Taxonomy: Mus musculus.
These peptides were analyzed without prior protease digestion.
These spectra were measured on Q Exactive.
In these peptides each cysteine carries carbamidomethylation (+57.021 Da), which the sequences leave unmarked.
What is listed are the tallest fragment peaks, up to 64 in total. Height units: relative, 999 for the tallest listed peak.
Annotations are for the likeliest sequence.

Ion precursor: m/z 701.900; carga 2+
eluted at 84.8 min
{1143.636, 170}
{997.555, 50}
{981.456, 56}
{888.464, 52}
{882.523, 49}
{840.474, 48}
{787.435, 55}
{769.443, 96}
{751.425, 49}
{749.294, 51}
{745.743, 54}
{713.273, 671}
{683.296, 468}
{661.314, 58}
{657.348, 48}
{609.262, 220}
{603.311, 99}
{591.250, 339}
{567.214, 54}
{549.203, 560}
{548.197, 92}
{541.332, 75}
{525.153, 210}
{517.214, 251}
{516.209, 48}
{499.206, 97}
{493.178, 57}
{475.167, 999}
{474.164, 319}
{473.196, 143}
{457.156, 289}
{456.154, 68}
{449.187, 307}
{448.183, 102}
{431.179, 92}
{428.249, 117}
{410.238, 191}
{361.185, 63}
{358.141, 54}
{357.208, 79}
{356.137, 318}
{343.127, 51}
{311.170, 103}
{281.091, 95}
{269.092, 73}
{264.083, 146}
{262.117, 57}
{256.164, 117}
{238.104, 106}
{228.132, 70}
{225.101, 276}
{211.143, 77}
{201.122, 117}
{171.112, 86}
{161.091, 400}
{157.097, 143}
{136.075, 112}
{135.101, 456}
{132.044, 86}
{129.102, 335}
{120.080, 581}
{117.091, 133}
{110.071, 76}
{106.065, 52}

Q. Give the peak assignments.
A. 161.091 (y2 +AA); 157.097 (b2 +GV); 256.164 (b3 +V); 357.208 (b4 +T); 428.249 (b5 +A); 541.332 (b6 +I); 769.443 (b8 +DL); 882.523 (b9 +L); 1143.636 (b11 +NF); 410.238 (b5-H2O); 751.425 (b8-H2O); 129.102 (a2); 361.185 (int. NFV); 120.080 (Imm-F)

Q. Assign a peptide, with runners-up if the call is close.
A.
1. GVVTAIDLLNFVAA [99%]

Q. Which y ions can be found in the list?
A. y2.

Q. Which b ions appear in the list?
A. b2, b3, b4, b5, b6, b8, b9 and b11.

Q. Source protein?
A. Cystathionine beta-synthase (Cbs, Q91WT9), residues 542 to 555.

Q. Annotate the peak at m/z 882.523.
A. Peak m/z 882.523 -> b9: the first 9 residues (GVVTAIDLL), charge 1+.